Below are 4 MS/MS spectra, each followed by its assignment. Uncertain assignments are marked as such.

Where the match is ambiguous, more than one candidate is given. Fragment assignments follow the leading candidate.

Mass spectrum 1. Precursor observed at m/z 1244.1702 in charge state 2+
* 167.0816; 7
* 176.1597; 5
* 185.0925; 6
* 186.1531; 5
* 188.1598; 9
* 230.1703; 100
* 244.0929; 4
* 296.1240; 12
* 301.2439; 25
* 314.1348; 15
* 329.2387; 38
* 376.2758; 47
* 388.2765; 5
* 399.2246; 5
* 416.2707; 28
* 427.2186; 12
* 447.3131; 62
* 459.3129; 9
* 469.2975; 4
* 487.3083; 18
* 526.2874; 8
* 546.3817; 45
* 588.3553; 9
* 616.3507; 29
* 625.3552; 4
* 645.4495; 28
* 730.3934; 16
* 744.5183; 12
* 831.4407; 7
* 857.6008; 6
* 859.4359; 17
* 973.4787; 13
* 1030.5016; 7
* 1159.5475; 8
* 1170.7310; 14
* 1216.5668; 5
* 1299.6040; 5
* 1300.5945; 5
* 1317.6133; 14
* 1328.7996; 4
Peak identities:
376.2758  y1 +K(tmt)
447.3131  y2 +A
546.3817  y3 +V
645.4495  y4 +V
744.5183  y5 +V
857.6008  y6 +I
1170.7310  y9 +PSE
1328.7996  y11 +GT
329.2387  b1 +(tmt)-V
416.2707  b2 +S
487.3083  b3 +A
616.3507  b4 +E
730.3934  b5 +N
859.4359  b6 +E
973.4787  b7 +N
1030.5016  b8 +G
1159.5475  b9 +E
1216.5668  b10 +G
1317.6133  b11 +T
469.2975  b3-H2O
1299.6040  b11-H2O
1300.5945  b11-NH3
301.2439  a1
388.2765  a2
459.3129  a3
588.3553  a4
831.4407  a6
167.0816  internal-PS-H2O
185.0925  internal-PS
244.0929  internal-EN
296.1240  internal-PSE-H2O
314.1348  internal-PSE
427.2186  internal-PSEI
526.2874  internal-PSEIV
625.3552  internal-PSEIVV
230.1703  intact tag
Interpretation: (tmt)-VSAENENGEGTPSEIVVVAK(tmt) [almost certain, 99%]

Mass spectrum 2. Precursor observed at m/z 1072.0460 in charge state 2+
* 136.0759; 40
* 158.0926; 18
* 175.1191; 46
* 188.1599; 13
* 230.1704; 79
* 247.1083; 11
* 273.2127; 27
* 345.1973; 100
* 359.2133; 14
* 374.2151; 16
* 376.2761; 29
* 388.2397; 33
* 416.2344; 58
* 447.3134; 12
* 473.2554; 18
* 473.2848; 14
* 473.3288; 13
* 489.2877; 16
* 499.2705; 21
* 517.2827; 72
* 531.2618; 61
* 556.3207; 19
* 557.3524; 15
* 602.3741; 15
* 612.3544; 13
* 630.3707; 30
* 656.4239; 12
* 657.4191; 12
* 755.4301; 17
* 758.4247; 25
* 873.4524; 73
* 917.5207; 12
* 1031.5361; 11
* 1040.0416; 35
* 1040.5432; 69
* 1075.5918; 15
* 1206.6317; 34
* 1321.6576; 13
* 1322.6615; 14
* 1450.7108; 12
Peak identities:
175.1191  y1 +R
374.2151  y4 +GAA
473.2848  y5 +V
345.1973  b1 +(tmt)-D
416.2344  b2 +A
517.2827  b3 +T
630.3707  b4 +L
758.4247  b5 +Q
873.4524  b6 +D
158.0926  y1-NH3
1206.6317  y12-CH4SO
1321.6576  y13-CH4SO
499.2705  b3-H2O
612.3544  b4-H2O
388.2397  a2
489.2877  a3
602.3741  a4
1040.0416  precursor-CH4SO 2+
136.0759  imm. Y
230.1704  intact tag
1040.5432  precursor-CH4SO 2+ isotope
1322.6615  y13-CH4SO isotope
Interpretation: (tmt)-DATLQDM(ox)GTYVVMVGAAR [more likely than not, 75%] or (tmt)-DATLQDMGTYVVM(ox)VGAAR [less likely, 25%]
The doubt is over which residue is modified.

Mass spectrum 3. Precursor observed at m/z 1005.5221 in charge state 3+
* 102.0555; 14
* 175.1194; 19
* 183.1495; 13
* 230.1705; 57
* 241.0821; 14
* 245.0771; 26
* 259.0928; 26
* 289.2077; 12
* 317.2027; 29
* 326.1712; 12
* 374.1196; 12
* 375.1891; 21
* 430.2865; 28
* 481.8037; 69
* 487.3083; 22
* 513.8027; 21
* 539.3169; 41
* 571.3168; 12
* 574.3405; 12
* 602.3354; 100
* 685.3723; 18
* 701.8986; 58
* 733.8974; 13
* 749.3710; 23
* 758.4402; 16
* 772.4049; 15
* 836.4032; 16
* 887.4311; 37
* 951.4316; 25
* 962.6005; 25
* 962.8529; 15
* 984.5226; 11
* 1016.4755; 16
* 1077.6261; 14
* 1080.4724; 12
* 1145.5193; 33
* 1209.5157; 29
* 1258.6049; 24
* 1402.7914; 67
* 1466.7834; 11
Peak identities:
175.1194  y1 +R
513.8027  y6 2+
571.3168  y7 2+ +D
685.3723  y9 2+ +ID
1466.7834  y10 +P
733.8974  y10 2+
317.2027  b1 +(tmt)-S
430.2865  b2 +L
487.3083  b3 +G
602.3354  b4 +D
749.3710  b5 +M(ox)
836.4032  b6 +S
951.4316  b7 +D
1080.4724  b8 +E
1209.5157  b9 +E
962.6005  y6-CH4SO
481.8037  y6-CH4SO 2+
1077.6261  y7-CH4SO
539.3169  y7-CH4SO 2+
1402.7914  y10-CH4SO
701.8986  y10-CH4SO 2+
772.4049  b6-CH4SO
887.4311  b7-CH4SO
1016.4755  b8-CH4SO
1145.5193  b9-CH4SO
1258.6049  b10-CH4SO
289.2077  a1
574.3405  a4
326.1712  internal-PID
374.1196  internal-DEE
102.0555  imm. E
230.1705  intact tag
Interpretation: (tmt)-SLGDM(ox)SDEELLLPIDDYLAM(ox)K(tmt)R [almost certain, 99%]

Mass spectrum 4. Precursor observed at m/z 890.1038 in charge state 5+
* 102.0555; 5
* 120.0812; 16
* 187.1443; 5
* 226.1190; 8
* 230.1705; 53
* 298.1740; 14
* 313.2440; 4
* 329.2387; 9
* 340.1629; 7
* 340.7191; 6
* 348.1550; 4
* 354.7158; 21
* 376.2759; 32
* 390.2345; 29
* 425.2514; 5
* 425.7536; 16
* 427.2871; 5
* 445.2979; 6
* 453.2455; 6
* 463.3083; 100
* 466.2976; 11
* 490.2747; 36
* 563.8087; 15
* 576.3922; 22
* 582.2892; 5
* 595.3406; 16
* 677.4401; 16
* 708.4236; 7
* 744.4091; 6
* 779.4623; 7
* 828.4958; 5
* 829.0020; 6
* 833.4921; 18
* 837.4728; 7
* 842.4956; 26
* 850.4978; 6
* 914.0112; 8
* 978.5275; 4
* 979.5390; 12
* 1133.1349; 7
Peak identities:
376.2759  y1 +K(tmt)
463.3083  y2 +S
576.3922  y3 +I
677.4401  y4 +T
837.4728  y5 +C(cam)
914.0112  y12 2+
978.5275  y13 2+ +E
329.2387  b1 +(tmt)-V
466.2976  b2 +H
595.3406  b3 +E
298.1740  b3 2+
708.4236  b4 +L
354.7158  b4 2+
779.4623  b5 +A
390.2345  b5 2+
850.4978  b6 +A
425.7536  b6 2+
979.5390  b7 +E
490.2747  b7 2+
563.8087  b8 2+ +F
842.4956  b11 2+ +ISK(tmt)
1133.1349  b16 2+
445.2979  y2-H2O
833.4921  b11-H2O 2+
226.1190  internal-PQ
340.1629  internal-PQN
348.1550  internal-AEF
453.2455  internal-PQNL
582.2892  internal-PQNLE
102.0555  imm. E
120.0812  imm. F
230.1705  intact tag
Interpretation: (tmt)-VHELAAEFISK(tmt)PQNLEILEGEK(tmt)AEFVC(cam)TISK(tmt) [almost certain, 99%]

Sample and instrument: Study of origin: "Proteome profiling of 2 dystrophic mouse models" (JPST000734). Origin (species): Mus musculus. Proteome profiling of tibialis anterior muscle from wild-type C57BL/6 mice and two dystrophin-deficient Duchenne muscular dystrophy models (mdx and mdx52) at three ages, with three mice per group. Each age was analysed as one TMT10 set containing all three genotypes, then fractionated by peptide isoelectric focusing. Enzyme used for proteolysis: trypsin. Instrument used: Q Exactive. Fragmentation used: HCD.